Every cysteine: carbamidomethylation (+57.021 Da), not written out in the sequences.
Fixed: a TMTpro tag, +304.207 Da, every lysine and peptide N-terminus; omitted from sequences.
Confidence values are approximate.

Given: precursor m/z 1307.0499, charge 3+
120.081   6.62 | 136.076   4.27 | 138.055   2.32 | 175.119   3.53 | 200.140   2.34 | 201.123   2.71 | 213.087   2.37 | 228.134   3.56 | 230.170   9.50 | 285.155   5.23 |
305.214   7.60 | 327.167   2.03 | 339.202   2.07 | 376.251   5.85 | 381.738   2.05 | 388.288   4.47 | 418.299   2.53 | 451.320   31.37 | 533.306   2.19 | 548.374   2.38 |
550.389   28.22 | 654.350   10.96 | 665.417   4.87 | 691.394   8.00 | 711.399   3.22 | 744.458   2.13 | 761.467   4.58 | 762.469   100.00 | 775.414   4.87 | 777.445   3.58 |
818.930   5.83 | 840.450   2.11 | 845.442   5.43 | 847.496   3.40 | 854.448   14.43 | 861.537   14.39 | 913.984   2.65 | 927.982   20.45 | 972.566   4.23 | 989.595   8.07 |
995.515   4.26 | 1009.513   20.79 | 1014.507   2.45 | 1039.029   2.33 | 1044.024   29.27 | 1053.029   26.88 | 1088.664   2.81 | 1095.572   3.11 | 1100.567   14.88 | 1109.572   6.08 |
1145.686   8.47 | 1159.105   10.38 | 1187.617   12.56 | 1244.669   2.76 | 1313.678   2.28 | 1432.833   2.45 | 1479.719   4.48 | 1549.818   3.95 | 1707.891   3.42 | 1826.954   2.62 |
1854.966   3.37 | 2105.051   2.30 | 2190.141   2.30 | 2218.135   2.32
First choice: ASLDRPFTDLESAFYSIVGLSSLGVQVPDVK
How sure: 0.99
Theoretical neutral mass: 3918.1276 Da | Precursor mass error: +0.1 ppm | Intensity explained: 88% | Cleavages seen: 22 of 30 | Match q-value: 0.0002 | From protein: Dolichyl-diphosphooligosaccharide--protein glycosyltransferase subunit 2 (Rpn2, Q9DBG6) | Position in protein: 39-69 | Measured neutral mass: 3918.128 Da | Stretches of unproven order: S2-D4, P6-D9, L10-E11, S21-L23
Peaks accounted for:
120.081 immonium F
136.076 immonium Y
200.140 internal VQ-CO
201.123 internal SL
213.087 internal PD
228.134 internal VQ
285.155 internal GVQ
305.214 cleaved tag
376.251 b1
381.738 y4^2
451.320 y1
548.374 a3
550.389 y2
654.350 b9^2
665.417 y3
691.394 b4
744.458 y4-H2O
762.469 y4
775.414 b11^2
818.930 b12^2
845.442 b13-H2O^2
847.496 b5
854.448 b13^2
861.537 y5
927.982 b14^2
972.566 y6-NH3
989.595 y6
1009.513 b15^2
1044.024 b16-H2O^2
1053.029 b16^2
1088.664 y7
1100.567 b17-H2O^2
1109.572 b17^2
1145.686 y8
1159.105 b18^2
1187.617 b19^2
1432.833 y11
1549.818 b11
1707.891 b13
1826.954 a14
1854.966 b14
2105.051 b16
2190.141 a17
2218.135 b17

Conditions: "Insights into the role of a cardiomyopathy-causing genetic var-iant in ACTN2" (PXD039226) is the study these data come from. The sample was taken from Mus musculus. The study asks how the cardiomyopathy-causing Actn2 p.Met228Thr missense variant affects the developing heart, using homozygous mouse embryos, which die before birth. Ventricles from wild-type and homozygous E15.5 embryos (6 per group) were compared by TMT-labelled quantitative proteomics, multiplexed in a single run. E15.5 ventricular samples prepared and TMTpro 16-plex labelled with the EasyPep mini MS sample prep kit; LC-MS/MS on a Q Exactive HF; Proteome Discoverer 2.2 search against UniProt at 5% FDR. The sample: strain: C57BL/6J; material: embryonic heart ventricle; time: embryonic day 15.5; multiplexed genotypes: wild type and homozygous Actn2 p.Met228Thr (6 each). Protease used: trypsin. Measured on Q Exactive HF.